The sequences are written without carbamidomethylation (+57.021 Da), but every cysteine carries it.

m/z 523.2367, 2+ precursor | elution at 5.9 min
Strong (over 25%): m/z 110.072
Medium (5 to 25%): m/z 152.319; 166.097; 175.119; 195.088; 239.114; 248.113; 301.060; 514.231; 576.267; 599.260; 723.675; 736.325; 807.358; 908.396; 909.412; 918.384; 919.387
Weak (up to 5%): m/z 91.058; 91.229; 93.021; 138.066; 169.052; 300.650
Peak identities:
| m/z | ion |
|---|---|
| 175.119 | y1 |
| 599.260 | y4 |
| 736.325 | y5 |
| 807.358 | y6 |
| 908.396 | y7 |
| 239.114 | b2 |
| 514.231 | prec-H2O++ |
| 110.072 | H immonium |
Possible peptides:
#1 HTAHTCYR 0.99
Elemental formula: C43H64N16O13S
Calculated mass: 1044.4559 Da
Precursor error: +2.8 ppm
Explained intensity: 68%
Backbone bonds with an ion: 5 of 7

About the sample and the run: Digest: trypsin. Fragmentation method: HCD.